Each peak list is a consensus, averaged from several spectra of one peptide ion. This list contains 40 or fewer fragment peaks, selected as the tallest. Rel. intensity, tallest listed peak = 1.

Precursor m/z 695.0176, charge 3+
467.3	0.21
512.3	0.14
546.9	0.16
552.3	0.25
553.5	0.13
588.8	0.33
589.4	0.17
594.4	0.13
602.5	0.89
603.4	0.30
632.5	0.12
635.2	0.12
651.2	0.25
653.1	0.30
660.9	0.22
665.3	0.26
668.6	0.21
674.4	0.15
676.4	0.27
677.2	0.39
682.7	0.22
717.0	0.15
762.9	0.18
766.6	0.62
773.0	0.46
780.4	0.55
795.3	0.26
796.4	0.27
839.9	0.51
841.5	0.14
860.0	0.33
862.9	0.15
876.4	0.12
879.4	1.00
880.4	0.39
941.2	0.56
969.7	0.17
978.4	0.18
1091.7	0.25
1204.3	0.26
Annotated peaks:
552.3 y4
602.5 b10++
665.3 y5
766.6 b13++
780.4 y6
795.3 y13++
839.9 b14++
841.5 b7
860.0 y14++
879.4 y7
880.4 y7 13C
941.2 y15++
978.4 b8
Candidates:
- SNYEIFSHLIVDLFEEK, 99%
Chemical formula: C97H143N21O30 | Share of listed intensity explained: 50% | Protein match: Probable ubiquitin carboxyl-terminal hydrolase 2 (ubp2, Q9P3U0) | Location: 866-882 | Species: Schizosaccharomyces pombe | Order taken from the database: S1-N2, I5-S7, E15-K17

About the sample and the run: The sample was sourced from Schizosaccharomyces pombe. Peptide fragmentation: CID. Low-resolution MS/MS; allow 0.5 m/z on fragment masses.